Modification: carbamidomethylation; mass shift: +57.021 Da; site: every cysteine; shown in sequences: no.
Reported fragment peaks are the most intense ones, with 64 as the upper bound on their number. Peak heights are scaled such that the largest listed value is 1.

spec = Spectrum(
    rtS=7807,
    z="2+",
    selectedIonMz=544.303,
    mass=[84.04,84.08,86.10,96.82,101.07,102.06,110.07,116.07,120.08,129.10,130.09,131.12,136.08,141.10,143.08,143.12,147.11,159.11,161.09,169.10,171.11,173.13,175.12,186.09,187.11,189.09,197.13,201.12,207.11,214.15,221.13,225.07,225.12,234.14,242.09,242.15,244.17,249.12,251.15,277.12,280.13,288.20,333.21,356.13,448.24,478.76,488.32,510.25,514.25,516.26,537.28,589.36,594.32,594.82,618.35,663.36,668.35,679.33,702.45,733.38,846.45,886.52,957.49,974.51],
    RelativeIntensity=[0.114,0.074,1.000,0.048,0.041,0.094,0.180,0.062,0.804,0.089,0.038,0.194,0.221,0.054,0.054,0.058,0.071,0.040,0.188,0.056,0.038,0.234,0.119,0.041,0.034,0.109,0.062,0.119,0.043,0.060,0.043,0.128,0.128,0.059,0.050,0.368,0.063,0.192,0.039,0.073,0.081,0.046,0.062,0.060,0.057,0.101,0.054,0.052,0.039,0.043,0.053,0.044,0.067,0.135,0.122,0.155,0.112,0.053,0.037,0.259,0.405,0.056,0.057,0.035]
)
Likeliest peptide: IQIDGLDVSK (confidence 99%)
Mods: none
Molecular formula: C47H82N12O17
Calculated mass: 1086.5921 Da
Explained intensity: 38%
Cleavages seen: 7 of 9
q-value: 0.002
Precursor neutral mass: 1086.591 Da
Marked peaks:
147.11  y1
234.14  y2
333.21  y3
448.24  y4
618.35  y6
846.45  y8
974.51  y9
242.15  b2
129.10  y1-H2O
130.09  y1-NH3
957.49  y9-NH3
478.76  y9-H2O(2+)
225.12  b2-NH3
510.25  b5-NH3
214.15  a2
84.04  imm(Q-NH3)
84.08  imm(K-NH3)
86.10  imm(L/I)
101.07  imm(Q)

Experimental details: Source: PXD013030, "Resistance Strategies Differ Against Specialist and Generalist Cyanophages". Experimental condition: organism: Synechococcus; treatment: cyanophage infection. The enzyme used for digestion was trypsin. Instrument used: Q Exactive. Fragmentation used: HCD.